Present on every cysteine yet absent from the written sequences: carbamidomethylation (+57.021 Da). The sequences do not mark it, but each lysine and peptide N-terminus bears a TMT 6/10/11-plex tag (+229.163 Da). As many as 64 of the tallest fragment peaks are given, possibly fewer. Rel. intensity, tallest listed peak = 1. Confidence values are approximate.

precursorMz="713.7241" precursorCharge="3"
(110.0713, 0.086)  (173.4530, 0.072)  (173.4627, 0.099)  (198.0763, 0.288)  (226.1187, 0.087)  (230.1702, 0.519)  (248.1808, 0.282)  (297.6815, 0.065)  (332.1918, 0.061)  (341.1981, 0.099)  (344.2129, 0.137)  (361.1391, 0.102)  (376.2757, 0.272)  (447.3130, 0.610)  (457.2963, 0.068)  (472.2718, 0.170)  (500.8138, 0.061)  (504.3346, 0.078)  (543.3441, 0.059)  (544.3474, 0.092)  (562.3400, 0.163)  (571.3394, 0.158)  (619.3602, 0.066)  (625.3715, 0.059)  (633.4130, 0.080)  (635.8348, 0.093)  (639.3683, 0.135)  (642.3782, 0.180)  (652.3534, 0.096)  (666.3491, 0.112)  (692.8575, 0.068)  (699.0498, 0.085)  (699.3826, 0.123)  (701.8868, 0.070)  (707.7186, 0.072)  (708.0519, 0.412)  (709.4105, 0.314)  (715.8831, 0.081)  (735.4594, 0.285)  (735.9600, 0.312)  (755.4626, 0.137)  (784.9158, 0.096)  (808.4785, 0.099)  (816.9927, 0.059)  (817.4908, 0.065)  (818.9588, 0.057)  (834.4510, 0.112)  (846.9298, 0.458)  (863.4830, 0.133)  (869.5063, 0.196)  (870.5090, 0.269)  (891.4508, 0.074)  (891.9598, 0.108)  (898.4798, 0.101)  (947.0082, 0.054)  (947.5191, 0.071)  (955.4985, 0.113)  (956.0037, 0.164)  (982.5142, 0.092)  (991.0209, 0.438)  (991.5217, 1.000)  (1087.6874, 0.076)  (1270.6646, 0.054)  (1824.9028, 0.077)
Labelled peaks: no ion series assigned
Leading candidate: unassigned
Neutral mass: 2138.150 Da

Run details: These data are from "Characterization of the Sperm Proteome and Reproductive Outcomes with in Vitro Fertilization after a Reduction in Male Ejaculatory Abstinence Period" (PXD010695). The sample comes from Homo sapiens. Sample conditions: material: sperm from semen; clinical group: normal. enzyme=trypsin. Instrument: Orbitrap Fusion, HCD.